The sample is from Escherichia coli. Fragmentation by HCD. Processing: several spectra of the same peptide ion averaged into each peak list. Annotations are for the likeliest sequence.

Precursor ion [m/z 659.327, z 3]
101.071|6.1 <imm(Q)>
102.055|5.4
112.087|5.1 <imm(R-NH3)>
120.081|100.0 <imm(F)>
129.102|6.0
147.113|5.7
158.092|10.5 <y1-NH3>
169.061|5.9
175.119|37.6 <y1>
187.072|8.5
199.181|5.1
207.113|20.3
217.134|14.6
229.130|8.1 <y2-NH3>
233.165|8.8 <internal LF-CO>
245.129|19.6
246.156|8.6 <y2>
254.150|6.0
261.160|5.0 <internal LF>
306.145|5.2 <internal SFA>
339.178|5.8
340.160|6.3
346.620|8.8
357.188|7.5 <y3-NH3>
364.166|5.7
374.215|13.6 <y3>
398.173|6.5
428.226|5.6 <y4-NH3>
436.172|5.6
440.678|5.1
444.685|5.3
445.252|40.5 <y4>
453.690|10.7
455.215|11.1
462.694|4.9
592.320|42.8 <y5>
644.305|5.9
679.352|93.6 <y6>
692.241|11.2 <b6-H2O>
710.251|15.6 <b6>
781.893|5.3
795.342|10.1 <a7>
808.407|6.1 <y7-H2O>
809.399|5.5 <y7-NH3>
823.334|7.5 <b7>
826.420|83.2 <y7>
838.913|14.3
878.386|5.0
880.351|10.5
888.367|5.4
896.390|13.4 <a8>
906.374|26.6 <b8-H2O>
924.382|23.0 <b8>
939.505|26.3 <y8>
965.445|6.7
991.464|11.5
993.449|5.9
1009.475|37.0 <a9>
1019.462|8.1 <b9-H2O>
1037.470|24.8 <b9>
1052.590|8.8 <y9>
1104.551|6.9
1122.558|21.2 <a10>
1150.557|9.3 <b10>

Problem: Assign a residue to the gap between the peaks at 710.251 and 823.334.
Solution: Observed 113.083, residue mass 113.084, matched to leucine or isoleucine (L/I).

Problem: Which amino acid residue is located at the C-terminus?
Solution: It is arginine (R).

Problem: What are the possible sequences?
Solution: EGINC(cam)NLTLLFSFAQAR with a sodium ion in place of a proton (+21.982 Da) (unlocalised)
Reliability: high

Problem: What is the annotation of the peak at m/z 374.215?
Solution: That peak, m/z 374.215, is y3: the last 3 residues (QAR), charge 1+.

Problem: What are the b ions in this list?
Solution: b6, b7, b8, b9 and b10.

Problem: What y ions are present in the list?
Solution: y1, y2, y3, y4, y5, y6, y7, y8 and y9.